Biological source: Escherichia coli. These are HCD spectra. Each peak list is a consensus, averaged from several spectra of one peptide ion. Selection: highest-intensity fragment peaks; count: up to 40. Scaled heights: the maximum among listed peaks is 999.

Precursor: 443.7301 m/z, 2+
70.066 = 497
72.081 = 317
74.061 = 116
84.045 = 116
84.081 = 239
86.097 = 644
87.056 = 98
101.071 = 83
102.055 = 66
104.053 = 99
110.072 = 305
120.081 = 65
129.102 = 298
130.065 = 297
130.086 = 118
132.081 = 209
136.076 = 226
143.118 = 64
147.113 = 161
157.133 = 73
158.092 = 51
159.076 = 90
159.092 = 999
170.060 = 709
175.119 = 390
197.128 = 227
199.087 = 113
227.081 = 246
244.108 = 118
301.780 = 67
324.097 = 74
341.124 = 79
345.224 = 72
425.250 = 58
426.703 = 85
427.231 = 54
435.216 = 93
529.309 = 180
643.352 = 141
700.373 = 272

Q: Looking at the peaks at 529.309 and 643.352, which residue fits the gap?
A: gap=114.043; residue=asparagine (N); residue mass=114.043

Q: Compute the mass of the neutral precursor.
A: (m/z − 1.00728) × 2 = 885.446 Da.

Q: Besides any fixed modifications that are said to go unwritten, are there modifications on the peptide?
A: Modifications to report: none.

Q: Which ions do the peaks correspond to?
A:
175.119 → y1+ +R
345.224 → y3+ +AV
529.309 → y5+ +SP
643.352 → y6+ +N
700.373 → y7+ +G
244.108 → b2+ +WG
158.092 → y1-NH3+
425.250 → y4-NH3+
341.124 → b3-NH3+
435.216 → precursor-NH3++
70.066 → Imm-P
72.081 → Imm-V
87.056 → Imm-N
159.092 → Imm-W

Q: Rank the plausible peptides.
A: WGNSPAVR [0.99]

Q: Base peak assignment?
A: At m/z 159.092: Imm-W, corresponding to the immonium ion of tryptophan.